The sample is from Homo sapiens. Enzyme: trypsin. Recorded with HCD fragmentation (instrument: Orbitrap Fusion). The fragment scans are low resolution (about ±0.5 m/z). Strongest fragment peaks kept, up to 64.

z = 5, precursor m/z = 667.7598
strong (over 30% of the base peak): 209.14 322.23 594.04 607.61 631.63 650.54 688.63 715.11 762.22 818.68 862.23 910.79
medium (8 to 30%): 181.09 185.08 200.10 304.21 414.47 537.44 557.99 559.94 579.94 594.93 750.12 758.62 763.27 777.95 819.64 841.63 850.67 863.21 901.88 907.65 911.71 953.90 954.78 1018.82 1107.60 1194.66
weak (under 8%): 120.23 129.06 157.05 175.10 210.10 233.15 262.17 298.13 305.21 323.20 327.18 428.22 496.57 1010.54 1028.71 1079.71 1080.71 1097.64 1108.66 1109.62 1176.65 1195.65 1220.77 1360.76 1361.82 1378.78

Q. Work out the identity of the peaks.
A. 175.10 = y1, 414.47 = y7++, 631.63 = y11++, 688.63 = y12++, 762.22 = y13++, 818.68 = y14++, 910.79 = y16++, 607.61 = y16+++, 953.90 = y17++, 1018.82 = y18++, 209.14 = b2, 322.23 = b3, 537.44 = b11++, 594.04 = b12++, 650.54 = b13++, 715.11 = b14++, 758.62 = b15++, 850.67 = b17++, 157.05 = y1-H2O, 428.22 = y4-NH3, 1097.64 = y10-NH3, 304.21 = b3-H2O, 841.63 = b17-H2O++, 181.09 = a2, 557.99 = y10++ or y5, 862.23 = y15++ or b8, 901.88 = y16-NH3++ or y16-H2O++, 120.23 = immonium F

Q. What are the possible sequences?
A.
1. HAIPSAERGPGLLESPSIFNFTADRLINGVR	0.99

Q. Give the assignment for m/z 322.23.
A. The ion b3 accounts for m/z 322.23: the first 3 residues (HAI), charge 1+.